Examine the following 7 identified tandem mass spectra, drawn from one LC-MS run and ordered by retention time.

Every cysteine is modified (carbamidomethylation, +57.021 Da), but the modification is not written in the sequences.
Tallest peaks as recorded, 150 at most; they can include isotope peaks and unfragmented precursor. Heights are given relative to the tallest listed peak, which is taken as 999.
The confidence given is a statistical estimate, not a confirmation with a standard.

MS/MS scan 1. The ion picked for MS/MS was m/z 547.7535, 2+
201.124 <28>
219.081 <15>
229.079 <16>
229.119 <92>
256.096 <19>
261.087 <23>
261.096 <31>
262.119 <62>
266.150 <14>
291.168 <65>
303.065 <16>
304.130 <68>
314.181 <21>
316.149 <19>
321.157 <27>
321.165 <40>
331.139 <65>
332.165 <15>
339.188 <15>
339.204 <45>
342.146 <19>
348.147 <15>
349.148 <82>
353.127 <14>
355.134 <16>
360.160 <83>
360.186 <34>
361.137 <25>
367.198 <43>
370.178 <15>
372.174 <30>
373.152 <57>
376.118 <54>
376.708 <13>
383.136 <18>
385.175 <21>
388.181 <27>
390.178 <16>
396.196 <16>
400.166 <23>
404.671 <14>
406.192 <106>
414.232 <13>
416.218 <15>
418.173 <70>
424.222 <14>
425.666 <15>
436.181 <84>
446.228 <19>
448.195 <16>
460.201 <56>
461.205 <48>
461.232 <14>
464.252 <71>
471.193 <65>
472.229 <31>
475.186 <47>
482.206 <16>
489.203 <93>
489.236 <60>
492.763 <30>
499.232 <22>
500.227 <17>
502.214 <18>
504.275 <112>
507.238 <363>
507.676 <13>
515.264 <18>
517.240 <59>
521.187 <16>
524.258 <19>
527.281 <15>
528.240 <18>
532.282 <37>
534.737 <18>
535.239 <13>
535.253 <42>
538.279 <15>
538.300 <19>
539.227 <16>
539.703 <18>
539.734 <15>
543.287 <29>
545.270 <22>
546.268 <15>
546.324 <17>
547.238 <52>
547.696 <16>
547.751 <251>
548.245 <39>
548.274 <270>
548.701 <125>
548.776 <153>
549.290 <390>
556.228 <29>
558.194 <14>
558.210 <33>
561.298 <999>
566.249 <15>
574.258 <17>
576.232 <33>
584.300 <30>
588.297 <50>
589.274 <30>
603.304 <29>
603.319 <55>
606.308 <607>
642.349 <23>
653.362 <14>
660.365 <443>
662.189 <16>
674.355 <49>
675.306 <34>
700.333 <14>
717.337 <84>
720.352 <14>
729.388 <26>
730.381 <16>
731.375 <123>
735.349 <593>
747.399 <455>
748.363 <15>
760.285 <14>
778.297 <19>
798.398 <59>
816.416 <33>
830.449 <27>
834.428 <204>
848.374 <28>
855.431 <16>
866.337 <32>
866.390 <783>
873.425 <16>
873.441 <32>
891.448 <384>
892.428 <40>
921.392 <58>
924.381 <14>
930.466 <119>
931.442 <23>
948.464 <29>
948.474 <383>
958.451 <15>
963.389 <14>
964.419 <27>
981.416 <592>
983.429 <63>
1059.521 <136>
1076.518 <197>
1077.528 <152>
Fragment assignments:
y3 +SGK 291.168
y4 +D 406.192
y5 +T 507.238
y6 +V 606.308
y7 +E 735.349
y8 +M 866.390
y9 +D 981.416
b2 +ID 229.119
b3 +M 360.160
b4 +E 489.203
y4-H2O 388.181
y5-H2O 489.236
y6-H2O 588.297
y6-NH3 589.274
y7-H2O 717.337
y8-H2O 848.374
y9-H2O(2+) 482.206
b3-H2O 342.146
b4-H2O 471.193
a2 201.124
a3 332.165
a4 461.205
parent(2+) 547.751
int. VTD 316.149
int. TDSG 361.137
int. DME 376.118
int. DMEV 475.186
Leading candidate: IDMEVTDSGK (confidence 99%)
Explained intensity: 36%
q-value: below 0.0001
Probably mixed in: FGGSSVGTIDR (2+, m/z 548.27): b3 262.119, b4 349.148, b5 436.181, y4 504.275, b6 535.253, y5 561.298, y6 660.365, y7 747.399, y8 834.428, y9 891.448, y10 948.474

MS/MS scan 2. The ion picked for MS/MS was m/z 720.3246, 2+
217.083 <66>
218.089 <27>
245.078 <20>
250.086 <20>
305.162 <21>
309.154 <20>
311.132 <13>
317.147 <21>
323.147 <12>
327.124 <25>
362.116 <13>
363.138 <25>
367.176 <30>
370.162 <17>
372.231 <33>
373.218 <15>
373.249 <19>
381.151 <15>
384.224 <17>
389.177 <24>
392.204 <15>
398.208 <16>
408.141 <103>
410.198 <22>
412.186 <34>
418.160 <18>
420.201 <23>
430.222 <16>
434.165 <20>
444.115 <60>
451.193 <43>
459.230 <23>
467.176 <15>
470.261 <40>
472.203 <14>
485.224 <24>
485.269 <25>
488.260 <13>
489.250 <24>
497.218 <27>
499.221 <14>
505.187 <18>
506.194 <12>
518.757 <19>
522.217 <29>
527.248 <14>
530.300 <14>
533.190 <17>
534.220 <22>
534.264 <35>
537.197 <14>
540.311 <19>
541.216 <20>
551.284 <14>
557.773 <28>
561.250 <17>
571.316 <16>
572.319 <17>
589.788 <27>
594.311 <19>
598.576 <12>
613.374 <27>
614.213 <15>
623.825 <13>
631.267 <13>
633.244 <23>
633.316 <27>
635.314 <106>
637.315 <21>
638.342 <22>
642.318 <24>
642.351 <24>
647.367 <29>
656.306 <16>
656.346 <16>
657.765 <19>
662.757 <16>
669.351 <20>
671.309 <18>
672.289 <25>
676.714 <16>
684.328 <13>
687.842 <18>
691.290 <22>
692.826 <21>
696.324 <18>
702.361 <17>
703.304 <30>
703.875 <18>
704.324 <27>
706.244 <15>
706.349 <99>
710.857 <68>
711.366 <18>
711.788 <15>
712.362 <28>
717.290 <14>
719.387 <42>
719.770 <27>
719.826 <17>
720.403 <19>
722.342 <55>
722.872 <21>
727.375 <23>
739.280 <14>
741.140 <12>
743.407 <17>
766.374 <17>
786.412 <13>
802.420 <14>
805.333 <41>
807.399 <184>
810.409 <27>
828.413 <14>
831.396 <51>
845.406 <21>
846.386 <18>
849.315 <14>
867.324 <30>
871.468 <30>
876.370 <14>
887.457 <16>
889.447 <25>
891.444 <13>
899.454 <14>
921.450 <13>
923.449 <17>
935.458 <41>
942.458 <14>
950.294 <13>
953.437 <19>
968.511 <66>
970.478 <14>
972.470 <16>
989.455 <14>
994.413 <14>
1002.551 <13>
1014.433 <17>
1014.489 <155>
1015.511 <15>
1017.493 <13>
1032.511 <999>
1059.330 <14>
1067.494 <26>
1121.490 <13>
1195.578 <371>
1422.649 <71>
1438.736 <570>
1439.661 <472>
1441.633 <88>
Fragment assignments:
y3 +EM(+15.99)R 451.193
y5 +AI 635.314
y6 +A 706.349
y7 +T 807.399
y8 +Q 935.458
y9 +P 1032.511
y10 +Y 1195.578
b2 +DE 245.078
b3 +Y 408.141
b4 +P 505.187
b5 +Q 633.244
b7 +TA 805.333
b8 +A 876.370
b9 +I 989.455
y3-NH3 434.165
y5-CH4SO 571.316
y6-CH4SO 642.351
y8-H2O(2+) 459.230
y9-CH4SO 968.511
y9-H2O 1014.489
y10-NH3(2+) 589.788
a2 217.083
int. YPQ 389.177
b4 13C 506.194
Leading candidate: DEYPQTAAIEM(+15.99)R (confidence 99%)
Explained intensity: 40%
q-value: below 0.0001

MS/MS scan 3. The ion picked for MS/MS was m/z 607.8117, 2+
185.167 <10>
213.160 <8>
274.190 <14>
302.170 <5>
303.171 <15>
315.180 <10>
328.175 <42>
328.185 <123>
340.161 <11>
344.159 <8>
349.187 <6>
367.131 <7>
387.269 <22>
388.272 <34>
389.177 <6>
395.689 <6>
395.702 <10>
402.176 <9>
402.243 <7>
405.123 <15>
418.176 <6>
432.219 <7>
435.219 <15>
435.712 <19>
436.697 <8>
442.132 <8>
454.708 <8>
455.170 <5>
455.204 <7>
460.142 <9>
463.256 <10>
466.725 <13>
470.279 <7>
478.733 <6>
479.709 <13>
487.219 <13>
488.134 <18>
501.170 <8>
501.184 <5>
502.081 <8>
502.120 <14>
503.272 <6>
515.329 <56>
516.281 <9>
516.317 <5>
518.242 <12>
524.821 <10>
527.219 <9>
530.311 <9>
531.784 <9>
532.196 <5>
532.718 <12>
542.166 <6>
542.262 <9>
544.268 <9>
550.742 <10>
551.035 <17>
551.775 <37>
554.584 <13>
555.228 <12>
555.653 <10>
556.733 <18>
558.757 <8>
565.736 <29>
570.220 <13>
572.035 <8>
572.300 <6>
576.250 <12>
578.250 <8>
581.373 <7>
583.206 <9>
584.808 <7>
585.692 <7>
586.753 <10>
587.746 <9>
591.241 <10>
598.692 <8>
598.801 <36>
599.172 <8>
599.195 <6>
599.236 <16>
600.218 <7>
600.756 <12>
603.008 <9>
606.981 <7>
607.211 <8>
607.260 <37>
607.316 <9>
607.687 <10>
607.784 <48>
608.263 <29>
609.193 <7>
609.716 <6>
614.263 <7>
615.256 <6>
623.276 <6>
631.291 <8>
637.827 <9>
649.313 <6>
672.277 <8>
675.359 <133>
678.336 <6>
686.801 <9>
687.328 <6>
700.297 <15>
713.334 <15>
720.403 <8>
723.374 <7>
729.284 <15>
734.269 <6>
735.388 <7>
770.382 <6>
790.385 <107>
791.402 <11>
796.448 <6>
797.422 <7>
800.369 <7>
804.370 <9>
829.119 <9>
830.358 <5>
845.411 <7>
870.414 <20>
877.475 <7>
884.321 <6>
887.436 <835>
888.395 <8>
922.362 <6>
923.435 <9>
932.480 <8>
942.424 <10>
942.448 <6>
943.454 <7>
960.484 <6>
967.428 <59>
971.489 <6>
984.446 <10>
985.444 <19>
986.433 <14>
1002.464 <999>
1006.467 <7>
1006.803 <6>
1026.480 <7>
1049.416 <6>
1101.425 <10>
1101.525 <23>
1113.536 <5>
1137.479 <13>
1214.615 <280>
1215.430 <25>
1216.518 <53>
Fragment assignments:
y2 +VR 274.190
y3 +L 387.269
y4 +Q 515.329
y5 +C 675.359
y6 +D 790.385
y6(2+) 395.702
y7 +P 887.436
y8 +D 1002.464
y9 +V 1101.525
b2 +LV 213.160
b3 +D 328.185
b6 +PDC 700.297
y7-NH3 870.414
y7-H2O(2+) 435.219
y7-NH3(2+) 435.712
y8-H2O 984.446
y8-NH3 985.444
y9-H2O(2+) 542.262
b8-H2O 923.435
a2 185.167
parent-H2O(2+) 598.801
parent 1214.615
int. CQL 402.176
Leading candidate: LVDPDCQLVR (confidence 99%)
Explained intensity: 66%
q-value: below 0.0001

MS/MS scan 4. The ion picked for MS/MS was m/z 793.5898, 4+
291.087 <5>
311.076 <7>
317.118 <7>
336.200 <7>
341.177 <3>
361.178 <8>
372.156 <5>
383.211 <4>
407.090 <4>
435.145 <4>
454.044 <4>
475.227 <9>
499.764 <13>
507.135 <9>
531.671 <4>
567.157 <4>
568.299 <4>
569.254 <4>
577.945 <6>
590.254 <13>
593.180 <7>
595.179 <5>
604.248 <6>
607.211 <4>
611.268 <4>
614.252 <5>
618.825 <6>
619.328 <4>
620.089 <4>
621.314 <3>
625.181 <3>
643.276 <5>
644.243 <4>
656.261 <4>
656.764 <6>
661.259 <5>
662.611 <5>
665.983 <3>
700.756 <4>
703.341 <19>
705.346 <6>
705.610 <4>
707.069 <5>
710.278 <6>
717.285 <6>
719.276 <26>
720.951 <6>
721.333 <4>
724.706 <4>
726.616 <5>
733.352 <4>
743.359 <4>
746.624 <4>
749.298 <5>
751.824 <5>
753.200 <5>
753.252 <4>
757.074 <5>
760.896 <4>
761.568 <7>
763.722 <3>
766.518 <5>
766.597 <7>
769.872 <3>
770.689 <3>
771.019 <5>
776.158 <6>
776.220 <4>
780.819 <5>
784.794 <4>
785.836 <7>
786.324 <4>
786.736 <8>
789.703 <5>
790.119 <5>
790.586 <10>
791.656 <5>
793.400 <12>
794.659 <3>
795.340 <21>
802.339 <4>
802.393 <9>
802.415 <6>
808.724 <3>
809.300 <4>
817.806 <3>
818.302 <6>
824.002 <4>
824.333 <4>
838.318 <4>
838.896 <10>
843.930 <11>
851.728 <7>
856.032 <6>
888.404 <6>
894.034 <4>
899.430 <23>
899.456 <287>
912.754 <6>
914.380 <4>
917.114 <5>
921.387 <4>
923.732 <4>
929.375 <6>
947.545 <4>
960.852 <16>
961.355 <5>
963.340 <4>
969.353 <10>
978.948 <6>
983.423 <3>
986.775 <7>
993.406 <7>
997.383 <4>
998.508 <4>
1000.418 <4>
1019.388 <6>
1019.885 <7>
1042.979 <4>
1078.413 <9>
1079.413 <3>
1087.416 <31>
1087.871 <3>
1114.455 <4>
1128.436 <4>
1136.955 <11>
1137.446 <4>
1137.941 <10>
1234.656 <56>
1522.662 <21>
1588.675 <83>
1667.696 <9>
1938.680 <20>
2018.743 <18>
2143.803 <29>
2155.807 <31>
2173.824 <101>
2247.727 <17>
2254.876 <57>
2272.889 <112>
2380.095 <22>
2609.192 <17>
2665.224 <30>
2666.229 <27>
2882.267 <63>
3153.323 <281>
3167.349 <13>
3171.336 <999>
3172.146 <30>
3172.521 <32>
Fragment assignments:
y4 475.227
y5 +D 590.254
y6 +L 703.341
y7 +V 802.415
y8 +P 899.456
y9(2+) +V 499.764
y10(2+) +H 568.299
y11 +V 1234.656
y16(3+) 577.945
y19(2+) +ESH 1042.979
y25 2665.224
y26(4+) +C 707.069
y27 +G 2882.267
b4 507.135
b15(2+) 817.806
b18(2+) +GMD 969.353
b20 +VH 2173.824
b20(2+) 1087.416
b21 +V 2272.889
b21(2+) 1136.955
b19-H2O 2018.743
b20-H2O 2155.807
b20-H2O(2+) 1078.413
b21-H2O 2254.876
parent 3171.336
b15(2+) 13C 818.302
y25 13C 2666.229
Leading candidate: ECGCGGELSHESHGHGMDVHVPVLDANDR (confidence 90%)
Explained intensity: 62%
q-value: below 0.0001

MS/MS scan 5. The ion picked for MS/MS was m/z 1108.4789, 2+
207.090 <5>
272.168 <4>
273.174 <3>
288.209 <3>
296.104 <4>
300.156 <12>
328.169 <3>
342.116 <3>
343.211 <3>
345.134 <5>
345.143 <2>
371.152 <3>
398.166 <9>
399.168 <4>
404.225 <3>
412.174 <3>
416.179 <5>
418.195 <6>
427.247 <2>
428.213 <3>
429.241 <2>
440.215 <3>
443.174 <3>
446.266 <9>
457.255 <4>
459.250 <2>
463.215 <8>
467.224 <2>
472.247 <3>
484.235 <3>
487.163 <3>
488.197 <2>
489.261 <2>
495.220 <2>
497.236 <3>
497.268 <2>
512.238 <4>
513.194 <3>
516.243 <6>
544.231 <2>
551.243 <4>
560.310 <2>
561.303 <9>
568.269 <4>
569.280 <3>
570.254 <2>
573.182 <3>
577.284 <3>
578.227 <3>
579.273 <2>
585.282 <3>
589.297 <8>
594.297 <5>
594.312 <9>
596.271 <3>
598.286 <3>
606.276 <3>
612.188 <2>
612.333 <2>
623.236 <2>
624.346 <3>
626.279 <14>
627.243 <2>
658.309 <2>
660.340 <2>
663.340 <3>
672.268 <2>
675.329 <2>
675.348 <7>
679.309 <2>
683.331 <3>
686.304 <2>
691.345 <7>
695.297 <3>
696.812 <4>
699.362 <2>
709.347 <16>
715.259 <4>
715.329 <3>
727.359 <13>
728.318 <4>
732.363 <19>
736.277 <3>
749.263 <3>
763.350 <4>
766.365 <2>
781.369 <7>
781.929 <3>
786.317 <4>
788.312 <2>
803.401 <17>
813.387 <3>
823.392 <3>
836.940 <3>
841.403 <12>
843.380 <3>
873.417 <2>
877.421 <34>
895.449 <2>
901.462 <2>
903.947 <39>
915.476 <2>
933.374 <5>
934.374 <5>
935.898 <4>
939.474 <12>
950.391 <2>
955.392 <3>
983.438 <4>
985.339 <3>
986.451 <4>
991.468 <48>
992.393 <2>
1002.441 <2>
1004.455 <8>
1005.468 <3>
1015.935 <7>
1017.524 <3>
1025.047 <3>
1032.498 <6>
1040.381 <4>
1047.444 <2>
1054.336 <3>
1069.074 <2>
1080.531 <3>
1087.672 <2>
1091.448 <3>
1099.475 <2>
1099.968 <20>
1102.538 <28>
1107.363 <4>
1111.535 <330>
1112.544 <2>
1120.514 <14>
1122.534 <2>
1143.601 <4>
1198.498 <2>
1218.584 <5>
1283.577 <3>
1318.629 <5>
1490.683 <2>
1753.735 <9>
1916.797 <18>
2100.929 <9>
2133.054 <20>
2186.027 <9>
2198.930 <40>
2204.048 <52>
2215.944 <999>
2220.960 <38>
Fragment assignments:
y2 +PR 272.168
y3 +A 343.211
y4 +N 457.255
y5 +H 594.312
y8 +PGE 877.421
y9 +N 991.468
y10 +E 1120.514
y11 +Y 1283.577
y14 +YCF 1753.735
y15 +Y 1916.797
y17 +AI 2100.929
b3 +DAI 300.156
b4 +Y 463.215
b5 +Y 626.279
b6 +C 786.317
b7 +F 933.374
y5-NH3 577.284
y7-NH3 763.350
y15-NH3(2+) 950.391
a5 598.286
parent-H2O(2+) 1099.475
parent-NH3(2+) 1099.968
parent 2215.944
b7 13C 934.374
Leading candidate: DAIYYCFYENPGEHNAPR (confidence 90%)
Explained intensity: 55%
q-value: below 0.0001

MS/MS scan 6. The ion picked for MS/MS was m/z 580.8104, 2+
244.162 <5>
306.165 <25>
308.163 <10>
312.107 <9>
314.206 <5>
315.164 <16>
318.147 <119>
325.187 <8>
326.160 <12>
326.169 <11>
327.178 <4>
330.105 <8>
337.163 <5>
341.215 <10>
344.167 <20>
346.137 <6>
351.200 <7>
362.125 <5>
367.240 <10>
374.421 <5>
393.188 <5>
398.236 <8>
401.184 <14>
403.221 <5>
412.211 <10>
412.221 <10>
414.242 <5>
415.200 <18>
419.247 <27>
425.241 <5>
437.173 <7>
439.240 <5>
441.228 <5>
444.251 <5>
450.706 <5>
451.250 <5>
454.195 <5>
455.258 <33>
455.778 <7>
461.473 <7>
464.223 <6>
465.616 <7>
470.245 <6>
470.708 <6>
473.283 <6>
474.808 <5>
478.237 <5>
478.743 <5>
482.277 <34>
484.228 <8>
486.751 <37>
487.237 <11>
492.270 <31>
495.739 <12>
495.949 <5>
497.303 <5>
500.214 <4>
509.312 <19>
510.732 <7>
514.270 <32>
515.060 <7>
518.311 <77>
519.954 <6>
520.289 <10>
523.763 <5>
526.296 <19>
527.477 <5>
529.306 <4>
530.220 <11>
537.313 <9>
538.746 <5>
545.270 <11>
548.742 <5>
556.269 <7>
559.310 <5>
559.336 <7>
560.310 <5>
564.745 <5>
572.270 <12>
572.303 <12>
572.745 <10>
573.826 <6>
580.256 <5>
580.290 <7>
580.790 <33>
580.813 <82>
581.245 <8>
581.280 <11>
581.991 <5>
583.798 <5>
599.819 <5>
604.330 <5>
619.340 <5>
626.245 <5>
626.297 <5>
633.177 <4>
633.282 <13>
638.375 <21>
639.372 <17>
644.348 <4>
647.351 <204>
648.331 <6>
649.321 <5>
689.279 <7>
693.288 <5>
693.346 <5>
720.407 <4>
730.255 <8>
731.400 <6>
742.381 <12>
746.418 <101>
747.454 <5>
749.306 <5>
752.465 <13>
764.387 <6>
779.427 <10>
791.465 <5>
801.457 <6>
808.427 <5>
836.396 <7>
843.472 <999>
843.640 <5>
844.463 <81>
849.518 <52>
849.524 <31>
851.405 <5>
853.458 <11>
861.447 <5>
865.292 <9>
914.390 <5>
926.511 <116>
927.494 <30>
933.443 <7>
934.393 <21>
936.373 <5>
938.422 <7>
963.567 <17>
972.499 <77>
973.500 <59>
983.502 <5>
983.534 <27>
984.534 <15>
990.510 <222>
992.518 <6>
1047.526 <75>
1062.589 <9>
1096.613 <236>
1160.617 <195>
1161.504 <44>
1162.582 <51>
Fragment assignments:
y2 +MR 306.165
y3 +I 419.247
y4 +V 518.311
y5 +E 647.351
y6 +V 746.418
y7 +P 843.472
y8 +M(+15.99) 990.510
y9 +G 1047.526
b3 +IGM(+15.99) 318.147
b4 +P 415.200
b5 +V 514.270
b7 +EV 742.381
y8-CH4SO 926.511
y8-H2O 972.499
y8-H2O(2+) 486.751
y8-NH3(2+) 487.237
y9-CH4SO 983.534
b4-CH4SO 351.200
b8-CH4SO 791.465
parent-NH3(2+) 572.303
parent(2+) 580.813
parent 1160.617
int. PVE 326.169
int. GM(+15.99)PV 401.184
int. PVEV 425.241
y8-H2O 13C 973.500
y9-CH4SO 13C 984.534
Leading candidate: IGM(+15.99)PVEVIMR (confidence 99%)
Explained intensity: 63%
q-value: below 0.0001

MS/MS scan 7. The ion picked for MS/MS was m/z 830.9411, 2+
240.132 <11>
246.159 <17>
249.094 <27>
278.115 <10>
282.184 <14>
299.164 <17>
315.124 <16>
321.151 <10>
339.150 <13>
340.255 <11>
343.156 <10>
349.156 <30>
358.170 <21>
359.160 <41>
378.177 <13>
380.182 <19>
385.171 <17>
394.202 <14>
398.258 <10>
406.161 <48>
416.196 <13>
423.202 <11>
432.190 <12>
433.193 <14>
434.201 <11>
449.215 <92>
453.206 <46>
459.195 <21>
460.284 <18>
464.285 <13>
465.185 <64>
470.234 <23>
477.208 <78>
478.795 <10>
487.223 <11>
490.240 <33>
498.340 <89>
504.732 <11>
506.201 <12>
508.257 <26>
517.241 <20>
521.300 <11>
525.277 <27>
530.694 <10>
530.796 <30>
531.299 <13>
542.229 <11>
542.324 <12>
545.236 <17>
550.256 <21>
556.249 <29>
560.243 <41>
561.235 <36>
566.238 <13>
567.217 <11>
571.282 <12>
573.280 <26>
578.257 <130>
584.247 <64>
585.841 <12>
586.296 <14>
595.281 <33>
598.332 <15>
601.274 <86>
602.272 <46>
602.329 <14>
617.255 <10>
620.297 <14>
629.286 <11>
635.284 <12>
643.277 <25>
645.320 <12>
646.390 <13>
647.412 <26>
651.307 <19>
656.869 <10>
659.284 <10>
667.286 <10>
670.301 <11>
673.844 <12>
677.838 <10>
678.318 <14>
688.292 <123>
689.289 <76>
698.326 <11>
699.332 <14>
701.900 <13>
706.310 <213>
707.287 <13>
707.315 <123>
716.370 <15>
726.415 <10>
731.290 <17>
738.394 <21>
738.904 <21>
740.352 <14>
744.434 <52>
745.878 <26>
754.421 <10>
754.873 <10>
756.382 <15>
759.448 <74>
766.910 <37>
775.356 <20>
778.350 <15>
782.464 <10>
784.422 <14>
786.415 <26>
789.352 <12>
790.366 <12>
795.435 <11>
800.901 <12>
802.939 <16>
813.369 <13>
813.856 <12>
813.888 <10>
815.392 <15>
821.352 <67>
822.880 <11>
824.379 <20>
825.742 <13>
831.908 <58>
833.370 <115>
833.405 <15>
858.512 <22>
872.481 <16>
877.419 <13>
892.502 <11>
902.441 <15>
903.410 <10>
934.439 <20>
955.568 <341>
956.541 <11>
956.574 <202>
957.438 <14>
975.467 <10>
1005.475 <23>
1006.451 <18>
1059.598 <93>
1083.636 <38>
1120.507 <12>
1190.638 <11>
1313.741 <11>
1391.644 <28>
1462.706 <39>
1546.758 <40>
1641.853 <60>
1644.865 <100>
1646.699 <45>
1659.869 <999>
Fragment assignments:
y4 498.340
y6 +NF 759.448
y7 +V 858.512
y8 +P 955.568
y9 +Q 1083.636
y9(2+) 542.324
y12(2+) +GAT 656.869
y13(2+) +Y 738.394
y14(2+) +G 766.910
b4 349.156
b6 +GA 477.208
b7 +T 578.257
b8 +Q 706.310
b10 +PV 902.441
b6-H2O 459.195
b7-H2O 560.243
b8-H2O 688.292
a6 449.215
a8 678.318
int. GYG 278.115
int. GATQ 358.170
b8 13C 707.315
y8 13C 956.574
Leading candidate: GAGYGATQPVNFPLLR (confidence 99%)
Explained intensity: 32%
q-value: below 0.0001

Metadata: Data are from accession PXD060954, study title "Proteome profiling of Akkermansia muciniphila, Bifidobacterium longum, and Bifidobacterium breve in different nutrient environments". The sample is from Akkermansia muciniphila ATCC BAA-835. Protease for the digest: trypsin. The mass spectrometer used for acquisition was timsTOF Pro.